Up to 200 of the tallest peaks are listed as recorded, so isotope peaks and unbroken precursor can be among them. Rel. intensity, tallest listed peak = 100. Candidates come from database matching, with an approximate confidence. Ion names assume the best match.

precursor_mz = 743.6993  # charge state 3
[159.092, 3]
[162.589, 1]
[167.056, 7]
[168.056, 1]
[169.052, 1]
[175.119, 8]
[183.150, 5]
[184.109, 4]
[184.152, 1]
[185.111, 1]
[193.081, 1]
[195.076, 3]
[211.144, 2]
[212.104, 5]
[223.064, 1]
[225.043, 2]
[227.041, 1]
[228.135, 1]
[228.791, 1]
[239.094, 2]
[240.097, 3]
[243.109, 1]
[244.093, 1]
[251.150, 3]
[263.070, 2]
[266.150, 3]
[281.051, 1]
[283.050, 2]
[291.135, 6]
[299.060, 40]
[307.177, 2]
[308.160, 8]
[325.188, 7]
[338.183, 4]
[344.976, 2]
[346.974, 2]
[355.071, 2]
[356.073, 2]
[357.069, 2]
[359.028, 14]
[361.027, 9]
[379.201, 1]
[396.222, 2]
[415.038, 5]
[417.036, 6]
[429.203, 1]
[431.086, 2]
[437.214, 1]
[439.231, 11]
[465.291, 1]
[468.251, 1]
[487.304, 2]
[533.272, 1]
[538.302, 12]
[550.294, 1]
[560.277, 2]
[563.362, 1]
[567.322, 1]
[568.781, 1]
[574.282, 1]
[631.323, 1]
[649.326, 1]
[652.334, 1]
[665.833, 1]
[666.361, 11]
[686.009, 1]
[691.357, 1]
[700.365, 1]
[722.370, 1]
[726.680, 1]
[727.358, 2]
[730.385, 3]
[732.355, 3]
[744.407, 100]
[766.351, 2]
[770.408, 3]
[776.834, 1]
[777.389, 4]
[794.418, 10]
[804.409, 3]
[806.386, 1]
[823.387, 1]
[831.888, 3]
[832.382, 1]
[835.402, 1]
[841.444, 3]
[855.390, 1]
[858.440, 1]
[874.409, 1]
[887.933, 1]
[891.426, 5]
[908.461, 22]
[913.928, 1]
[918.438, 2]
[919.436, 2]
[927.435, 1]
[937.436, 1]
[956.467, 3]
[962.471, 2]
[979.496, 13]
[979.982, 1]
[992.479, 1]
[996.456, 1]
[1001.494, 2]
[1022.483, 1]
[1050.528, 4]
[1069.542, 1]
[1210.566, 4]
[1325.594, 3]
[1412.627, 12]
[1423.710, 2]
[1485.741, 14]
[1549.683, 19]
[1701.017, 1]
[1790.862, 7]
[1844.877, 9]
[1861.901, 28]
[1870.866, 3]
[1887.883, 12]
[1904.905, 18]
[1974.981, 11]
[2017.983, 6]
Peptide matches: unassigned
Precursor neutral mass: 2228.076 Da

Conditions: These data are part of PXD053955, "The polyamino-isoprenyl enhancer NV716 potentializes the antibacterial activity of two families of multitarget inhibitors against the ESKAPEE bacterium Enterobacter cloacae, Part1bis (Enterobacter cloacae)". Sample origin: Enterobacter cloacae. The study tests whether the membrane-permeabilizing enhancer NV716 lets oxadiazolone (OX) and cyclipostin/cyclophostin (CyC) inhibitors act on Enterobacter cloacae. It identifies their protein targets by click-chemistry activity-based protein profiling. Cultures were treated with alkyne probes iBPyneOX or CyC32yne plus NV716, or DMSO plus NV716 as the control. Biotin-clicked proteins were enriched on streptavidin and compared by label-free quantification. Protease for the digest: trypsin. Instrument for these spectra: Q Exactive Plus. Note that fragments of known charge are reported as if singly charged.